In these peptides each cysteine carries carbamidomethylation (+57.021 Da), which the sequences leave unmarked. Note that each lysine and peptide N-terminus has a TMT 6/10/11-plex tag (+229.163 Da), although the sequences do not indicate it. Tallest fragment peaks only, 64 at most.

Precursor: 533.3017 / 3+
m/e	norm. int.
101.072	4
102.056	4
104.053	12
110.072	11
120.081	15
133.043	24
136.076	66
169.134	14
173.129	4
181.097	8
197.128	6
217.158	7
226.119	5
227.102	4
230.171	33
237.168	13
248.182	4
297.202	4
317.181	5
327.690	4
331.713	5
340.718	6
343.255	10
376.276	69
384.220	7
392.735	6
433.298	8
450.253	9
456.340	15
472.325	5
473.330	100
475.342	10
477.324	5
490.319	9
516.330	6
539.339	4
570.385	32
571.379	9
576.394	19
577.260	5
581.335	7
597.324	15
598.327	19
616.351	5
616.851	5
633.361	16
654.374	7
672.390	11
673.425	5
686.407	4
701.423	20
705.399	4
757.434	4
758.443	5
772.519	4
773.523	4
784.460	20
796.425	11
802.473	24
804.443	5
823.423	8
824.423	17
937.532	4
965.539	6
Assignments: 104.053 -> Imm-M; 133.043 -> Imm-C(cam); 136.076 -> Imm-Y; 230.171 -> tag ion; 237.168 -> y2++; 317.181 -> y3++; 343.255 -> b1+; 376.276 -> y1+; 456.340 -> b2+; 473.330 -> y2+; 570.385 -> b3+; 633.361 -> y3+; 673.425 -> a4+; 701.423 -> b4+; 784.460 -> b5-H2O+; 796.425 -> y4+; 802.473 -> b5+; 965.539 -> b6+
Shortlist:
1) LINMTYCPK	99%
PTMs: only the fixed ones
Monoisotopic mass: 1596.8774 Da
Precursor error: +3.7 ppm
Bond coverage: 8 of 8
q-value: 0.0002
From protein: MAP kinase-activating death domain protein (Madd, O08873)
Protein positions: 1438-1446
Precursor neutral mass: 1596.883 Da
Likely also present: GYFPEPVTVK [z=3] - 450.253 -> b2+; 475.342 -> y2+; 576.394 -> y3+; 597.324 -> b3+; 772.519 -> y5+; 823.423 -> b5+

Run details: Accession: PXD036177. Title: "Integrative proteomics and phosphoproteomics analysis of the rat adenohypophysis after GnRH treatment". The sample was prepared from Rattus norvegicus. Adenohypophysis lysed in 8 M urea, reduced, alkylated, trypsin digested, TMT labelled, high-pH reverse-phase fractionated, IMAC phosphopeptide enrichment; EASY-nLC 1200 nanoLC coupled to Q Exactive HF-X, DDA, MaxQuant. Conditions of this sample: material: adenohypophysis; multiplexed conditions: negative control and GnRH (gonadorelin) treated. Protease: trypsin. Fragmentation: HCD.